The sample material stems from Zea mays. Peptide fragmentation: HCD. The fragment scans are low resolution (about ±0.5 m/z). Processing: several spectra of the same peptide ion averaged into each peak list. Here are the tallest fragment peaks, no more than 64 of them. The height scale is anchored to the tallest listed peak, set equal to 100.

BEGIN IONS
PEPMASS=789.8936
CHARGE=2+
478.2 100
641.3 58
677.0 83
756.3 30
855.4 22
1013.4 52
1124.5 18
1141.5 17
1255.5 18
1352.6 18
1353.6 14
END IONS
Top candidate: (ac)-ALPNQGTVDYPSFK, almost certain, 99%
Modifications: acetylation on the N-terminus
Elemental formula: C72H107N17O23
Calculated mass: 1577.7726 Da
Bond coverage: 8 of 13
Order not fixed by the main ion series: A1-L2, G6-T7, P11-K14
What each peak is: 478.2 -> y4, 677.0 -> y12(2+), 641.3 -> y5, 1013.4 -> y9, 756.3 -> y6, 855.4 -> y7, 1352.6 -> y12, 1255.5 -> y11, 1124.5 -> y10-NH3, 1141.5 -> y10, 1353.6 -> y12 iso1